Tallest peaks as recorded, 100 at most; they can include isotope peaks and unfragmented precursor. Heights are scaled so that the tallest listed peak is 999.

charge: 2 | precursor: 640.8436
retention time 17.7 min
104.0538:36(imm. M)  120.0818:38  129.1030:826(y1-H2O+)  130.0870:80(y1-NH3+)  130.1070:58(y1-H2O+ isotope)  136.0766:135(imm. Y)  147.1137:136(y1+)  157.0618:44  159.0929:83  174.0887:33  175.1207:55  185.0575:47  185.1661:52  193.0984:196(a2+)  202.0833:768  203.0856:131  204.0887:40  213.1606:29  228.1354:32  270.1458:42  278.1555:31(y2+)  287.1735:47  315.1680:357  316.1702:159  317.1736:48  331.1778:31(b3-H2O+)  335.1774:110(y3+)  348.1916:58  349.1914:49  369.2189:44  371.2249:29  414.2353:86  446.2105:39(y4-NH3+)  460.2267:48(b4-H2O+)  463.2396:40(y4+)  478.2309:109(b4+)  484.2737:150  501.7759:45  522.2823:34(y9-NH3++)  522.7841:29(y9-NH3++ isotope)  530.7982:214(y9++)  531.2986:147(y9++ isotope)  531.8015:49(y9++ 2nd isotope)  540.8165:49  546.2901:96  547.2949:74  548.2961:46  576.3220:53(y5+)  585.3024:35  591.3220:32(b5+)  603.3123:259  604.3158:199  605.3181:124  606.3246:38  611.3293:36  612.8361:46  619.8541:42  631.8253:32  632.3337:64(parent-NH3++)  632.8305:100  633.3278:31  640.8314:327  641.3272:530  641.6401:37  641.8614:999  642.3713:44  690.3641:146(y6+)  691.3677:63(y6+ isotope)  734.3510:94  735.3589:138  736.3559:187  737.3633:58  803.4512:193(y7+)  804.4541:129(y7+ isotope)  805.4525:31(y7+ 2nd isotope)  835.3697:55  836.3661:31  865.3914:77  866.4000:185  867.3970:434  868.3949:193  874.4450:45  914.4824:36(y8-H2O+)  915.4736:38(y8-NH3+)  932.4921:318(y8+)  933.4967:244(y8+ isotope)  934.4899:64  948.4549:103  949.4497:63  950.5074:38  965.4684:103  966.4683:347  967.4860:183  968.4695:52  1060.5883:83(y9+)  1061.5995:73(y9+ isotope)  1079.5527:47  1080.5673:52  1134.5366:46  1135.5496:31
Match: GYKEINLQGMK [high]
Mods: none
Molecular formula: C56H93N15O17S
Monoisotopic mass: 1279.6595 Da
Error: +10.3 ppm
Explained intensity: 32%
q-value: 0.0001
Residues whose order the peaks leave open: G1-Y2

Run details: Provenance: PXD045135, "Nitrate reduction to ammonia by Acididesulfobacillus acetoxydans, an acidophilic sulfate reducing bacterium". The sample material stems from Acididesulfobacillus acetoxydans. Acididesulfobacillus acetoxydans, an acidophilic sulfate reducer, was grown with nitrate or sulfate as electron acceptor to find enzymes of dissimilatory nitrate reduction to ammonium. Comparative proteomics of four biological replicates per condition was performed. Recorded for this sample: strain: DSM 29876; material: cells; medium: anoxic basal medium with glycerol and yeast extract; time: mid-exponential phase; treatment: sulfate as electron acceptor (20 mM sulfate). Cleavage enzyme: trypsin. Instrument: Orbitrap Exploris 480; fragmentation: HCD.